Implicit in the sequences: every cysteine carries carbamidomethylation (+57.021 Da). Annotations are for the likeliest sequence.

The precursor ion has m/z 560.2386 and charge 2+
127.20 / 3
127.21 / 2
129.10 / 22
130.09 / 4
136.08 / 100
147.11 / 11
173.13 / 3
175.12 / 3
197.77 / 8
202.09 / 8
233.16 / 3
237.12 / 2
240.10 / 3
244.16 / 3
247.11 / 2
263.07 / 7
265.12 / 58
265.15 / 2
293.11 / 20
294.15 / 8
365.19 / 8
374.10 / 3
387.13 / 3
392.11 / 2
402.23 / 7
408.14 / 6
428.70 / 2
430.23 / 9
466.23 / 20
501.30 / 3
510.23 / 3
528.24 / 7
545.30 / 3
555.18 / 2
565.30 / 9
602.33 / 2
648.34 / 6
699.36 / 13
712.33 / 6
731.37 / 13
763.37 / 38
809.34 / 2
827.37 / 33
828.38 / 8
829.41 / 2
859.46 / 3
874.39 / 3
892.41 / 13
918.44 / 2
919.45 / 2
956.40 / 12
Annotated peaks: 147.11 (y1 +K) | 294.15 (y2 +M[+15.9949]) | 365.19 (y3 +A) | 466.23 (y4 +T) | 565.30 (y5 +V) | 712.33 (y6 +M[+15.9949]) | 827.37 (y7 +D) | 956.40 (y8 +E) | 293.11 (b2 +YE) | 408.14 (b3 +D) | 555.18 (b4 +M[+15.9949]) | 129.10 (y1-H2O) | 130.09 (y1-NH3) | 402.23 (y4-CH4SO) | 501.30 (y5-CH4SO) | 648.34 (y6-CH4SO) | 763.37 (y7-CH4SO) | 892.41 (y8-CH4SO) | 265.12 (a2) | 528.24 (precursor-CH4SO 2+) | 263.07 (int. DM[+15.9949]) | 374.10 (int. EDM[+15.9949]-H2O) | 392.11 (int. EDM[+15.9949]) | 136.08 (imm(Y))
What it could be:
1. YEDM[+15.9949]VTAM[+15.9949]K | 99%
Molecular formula: C46H74N10O18S2; Mass error: +0.2 ppm; Share of listed intensity explained: 78%; Precursor neutral mass: 1118.463 Da

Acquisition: Enzyme used for proteolysis: trypsin. Method used for fragmentation: HCD.